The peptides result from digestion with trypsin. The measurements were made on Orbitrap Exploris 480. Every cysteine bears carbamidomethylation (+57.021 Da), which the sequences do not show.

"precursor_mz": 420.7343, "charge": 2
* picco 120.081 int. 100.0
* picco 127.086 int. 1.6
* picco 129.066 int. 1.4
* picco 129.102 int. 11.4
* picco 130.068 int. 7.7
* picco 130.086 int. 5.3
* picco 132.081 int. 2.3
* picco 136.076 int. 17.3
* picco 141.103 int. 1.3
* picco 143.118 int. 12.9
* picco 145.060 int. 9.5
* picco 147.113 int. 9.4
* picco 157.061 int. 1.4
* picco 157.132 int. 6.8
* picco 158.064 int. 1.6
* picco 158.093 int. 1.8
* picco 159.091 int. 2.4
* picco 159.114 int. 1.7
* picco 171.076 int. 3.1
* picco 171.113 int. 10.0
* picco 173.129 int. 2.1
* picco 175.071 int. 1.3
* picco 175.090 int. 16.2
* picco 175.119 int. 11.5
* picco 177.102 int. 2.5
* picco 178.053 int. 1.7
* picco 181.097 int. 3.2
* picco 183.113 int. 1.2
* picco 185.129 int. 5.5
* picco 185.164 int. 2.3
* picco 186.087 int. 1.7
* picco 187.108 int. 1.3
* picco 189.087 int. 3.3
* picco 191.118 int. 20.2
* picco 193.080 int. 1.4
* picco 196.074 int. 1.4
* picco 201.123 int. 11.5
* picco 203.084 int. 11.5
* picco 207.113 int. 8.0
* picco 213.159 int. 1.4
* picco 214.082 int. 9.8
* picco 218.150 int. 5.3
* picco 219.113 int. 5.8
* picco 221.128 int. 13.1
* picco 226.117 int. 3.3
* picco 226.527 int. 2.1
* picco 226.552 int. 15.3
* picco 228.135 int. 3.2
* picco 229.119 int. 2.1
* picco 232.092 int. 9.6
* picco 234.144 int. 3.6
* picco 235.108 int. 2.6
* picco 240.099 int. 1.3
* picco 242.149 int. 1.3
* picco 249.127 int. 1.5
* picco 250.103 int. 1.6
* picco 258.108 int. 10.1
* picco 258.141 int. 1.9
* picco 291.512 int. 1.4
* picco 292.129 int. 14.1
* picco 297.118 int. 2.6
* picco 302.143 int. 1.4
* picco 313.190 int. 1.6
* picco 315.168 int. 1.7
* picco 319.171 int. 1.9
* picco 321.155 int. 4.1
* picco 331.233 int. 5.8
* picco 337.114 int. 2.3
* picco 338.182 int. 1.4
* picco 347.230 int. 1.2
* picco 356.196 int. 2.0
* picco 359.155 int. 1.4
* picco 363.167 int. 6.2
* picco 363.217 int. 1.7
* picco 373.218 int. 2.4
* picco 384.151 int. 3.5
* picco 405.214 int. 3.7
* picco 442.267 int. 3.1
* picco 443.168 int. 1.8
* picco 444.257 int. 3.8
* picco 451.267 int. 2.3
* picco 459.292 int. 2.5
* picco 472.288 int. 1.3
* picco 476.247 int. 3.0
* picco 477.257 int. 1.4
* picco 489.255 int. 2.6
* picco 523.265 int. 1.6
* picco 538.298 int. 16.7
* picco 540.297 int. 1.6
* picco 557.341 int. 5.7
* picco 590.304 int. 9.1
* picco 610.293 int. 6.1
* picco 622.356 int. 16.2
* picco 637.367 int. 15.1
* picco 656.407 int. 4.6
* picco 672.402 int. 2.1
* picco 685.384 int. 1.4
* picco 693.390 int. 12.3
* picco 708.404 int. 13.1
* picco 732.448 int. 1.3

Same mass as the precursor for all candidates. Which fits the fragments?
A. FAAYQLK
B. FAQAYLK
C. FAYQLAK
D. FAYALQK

FAYQLAK, candidate C. b and y ions matched in the spectrum: 4 for A, 4 for B, 7 for C and 5 for D.

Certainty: almost certain
Matched peaks: y1 +K at 147.113, y2 +A at 218.150, y3 +L at 331.233, y4 +Q at 459.292, y5 +Y at 622.356, y6 +A at 693.390, b2 +FA at 219.113, y1-H2O at 129.102, y1-NH3 at 130.086, y2-NH3 at 201.123, y4-NH3 at 442.267, a2 at 191.118, int(AYQ) at 363.167, int(YQL) at 405.214, int(AYQL) at 476.247, imm(F) at 120.081, imm(Y) at 136.076